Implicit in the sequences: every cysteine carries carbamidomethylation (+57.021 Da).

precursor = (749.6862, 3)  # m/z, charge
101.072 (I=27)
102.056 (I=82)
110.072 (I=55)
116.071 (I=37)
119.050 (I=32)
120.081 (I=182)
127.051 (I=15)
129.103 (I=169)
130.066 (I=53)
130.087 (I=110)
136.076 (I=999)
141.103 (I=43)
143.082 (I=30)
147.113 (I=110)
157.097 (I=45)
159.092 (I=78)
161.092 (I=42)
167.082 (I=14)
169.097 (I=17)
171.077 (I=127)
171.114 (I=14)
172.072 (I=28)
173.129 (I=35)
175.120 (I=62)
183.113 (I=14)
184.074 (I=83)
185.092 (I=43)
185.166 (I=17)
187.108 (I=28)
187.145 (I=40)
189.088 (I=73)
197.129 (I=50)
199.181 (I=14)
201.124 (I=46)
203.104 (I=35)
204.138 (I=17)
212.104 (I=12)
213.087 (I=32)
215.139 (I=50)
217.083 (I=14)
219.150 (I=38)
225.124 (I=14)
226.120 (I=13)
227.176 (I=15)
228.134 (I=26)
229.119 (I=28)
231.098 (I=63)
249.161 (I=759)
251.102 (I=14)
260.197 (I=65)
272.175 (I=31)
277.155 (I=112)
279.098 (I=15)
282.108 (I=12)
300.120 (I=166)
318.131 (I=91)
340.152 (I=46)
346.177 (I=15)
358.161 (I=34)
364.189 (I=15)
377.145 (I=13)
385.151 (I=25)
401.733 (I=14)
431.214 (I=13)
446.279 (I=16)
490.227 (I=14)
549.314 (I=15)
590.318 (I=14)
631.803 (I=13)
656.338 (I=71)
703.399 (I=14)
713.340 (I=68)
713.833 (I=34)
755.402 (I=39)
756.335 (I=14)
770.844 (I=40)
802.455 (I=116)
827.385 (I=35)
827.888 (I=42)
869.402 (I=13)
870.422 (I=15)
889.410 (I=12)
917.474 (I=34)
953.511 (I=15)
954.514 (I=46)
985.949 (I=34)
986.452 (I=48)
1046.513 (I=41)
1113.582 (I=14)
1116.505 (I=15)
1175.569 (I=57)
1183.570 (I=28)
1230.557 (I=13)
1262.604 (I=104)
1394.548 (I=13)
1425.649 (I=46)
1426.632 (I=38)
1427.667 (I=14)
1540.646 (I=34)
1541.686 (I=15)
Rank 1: YISTELDYSEEDAREWLK - 99%
Molecular formula: C100H147N23O36
Backbone bonds with an ion: 13 of 17
Protein match: Ca3427-like PBP 2 domain-containing protein (NCU07738, Q7S0V4)
Neutral mass: 2246.037 Da
Marked peaks: 102.056 = immonium E; 129.103 = y1-H2O; 130.087 = y1-NH3; 136.076 = immonium Y; 147.113 = y1; 159.092 = immonium W; 161.092 = internal ST-CO; 171.077 = internal ST-H2O; 173.129 = internal IS-CO; 183.113 = internal IS-H2O; 189.088 = internal ST; 201.124 = internal IS; 203.104 = internal TE-CO; 213.087 = internal TE-H2O; 217.083 = internal SE; 229.119 = internal LD; 231.098 = internal TE; 249.161 = a2; 251.102 = internal YS; 260.197 = y2; 277.155 = b2; 279.098 = internal DY; 300.120 = internal STE-H2O; 318.131 = internal STE; 340.152 = internal ELD-H2O; 346.177 = b3-H2O; 358.161 = internal ELD; 364.189 = b3; 401.733 = y6 2+; 431.214 = internal ISTE; 446.279 = y3; 631.803 = y10 2+; 713.340 = y11 2+; 770.844 = y12 2+; 802.455 = y6; 827.385 = y13 2+; 827.888 = y13 2+ M+1; 917.474 = y7; 985.949 = y16 2+; 986.452 = y16 2+ M+1; 1046.513 = y8; 1175.569 = y9; 1262.604 = y10; 1425.649 = y11

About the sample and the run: Sample: Neurospora crassa. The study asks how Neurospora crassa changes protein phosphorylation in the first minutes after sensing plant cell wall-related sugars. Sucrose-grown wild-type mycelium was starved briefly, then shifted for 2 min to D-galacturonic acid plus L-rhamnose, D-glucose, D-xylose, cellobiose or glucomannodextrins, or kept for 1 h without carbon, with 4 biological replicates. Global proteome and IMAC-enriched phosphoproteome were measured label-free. Recorded for this sample: strain: FGSC 2489; genotype: wild type; medium: Vogel's salts, pre-grown on 2% sucrose; treatment: D-xylose; dose: 2 mM; time: 2 minute. The digesting enzyme was trypsin. Which instrument? Q Exactive.